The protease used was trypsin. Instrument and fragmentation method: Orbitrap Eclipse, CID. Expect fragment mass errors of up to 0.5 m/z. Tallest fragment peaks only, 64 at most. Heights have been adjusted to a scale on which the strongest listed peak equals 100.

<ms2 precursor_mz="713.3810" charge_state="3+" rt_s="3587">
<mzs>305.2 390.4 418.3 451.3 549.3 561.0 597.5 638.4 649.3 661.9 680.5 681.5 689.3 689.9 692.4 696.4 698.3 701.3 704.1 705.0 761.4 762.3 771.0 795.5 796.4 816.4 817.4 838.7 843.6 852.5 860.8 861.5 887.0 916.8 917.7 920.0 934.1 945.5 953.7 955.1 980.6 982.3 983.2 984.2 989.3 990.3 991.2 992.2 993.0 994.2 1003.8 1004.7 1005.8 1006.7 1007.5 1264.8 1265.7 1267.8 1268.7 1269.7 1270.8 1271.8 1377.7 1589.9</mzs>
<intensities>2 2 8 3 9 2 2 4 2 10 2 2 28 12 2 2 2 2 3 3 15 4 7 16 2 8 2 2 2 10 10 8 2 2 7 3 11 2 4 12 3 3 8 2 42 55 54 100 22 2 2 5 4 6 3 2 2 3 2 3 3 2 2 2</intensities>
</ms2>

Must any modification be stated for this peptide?
Yep: a TMTpro tag on the N-terminus and a TMTpro tag on K5.

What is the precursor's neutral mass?
It is 2137.121 Da, since (m/z − 1.00728) × 3 gives that value.

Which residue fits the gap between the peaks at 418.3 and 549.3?
With a residue mass of 131.0, methionine (M) matches the gap of 131.0.

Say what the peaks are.
390.4 a1+
418.3 b1+
549.3 b2+
661.9 b6++
689.3 y8++
696.4 b7-H2O++
761.4 b4+
762.3 b4+ iso1
771.0 b8++
795.5 y10++
816.4 y6+
817.4 y6+ iso1
852.5 b9++
860.8 y11++
934.1 b10++
945.5 y7+
1377.7 y8+
1589.9 y10+

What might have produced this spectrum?
* [+304.2071]-LMPDK[+304.2071]ESMYYPR - 0.99

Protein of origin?
Ganglioside-induced differentiation-associated protein 1 (GDAP1, Q8TB36), residues 109 to 120.

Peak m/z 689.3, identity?
m/z 689.3 is y8++: the last 8 residues (KESMYYPR), charge 2+.

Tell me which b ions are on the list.
b1, b2, b4, b6, b8, b9 and b10.

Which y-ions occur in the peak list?
y6, y7, y8, y10 and y11.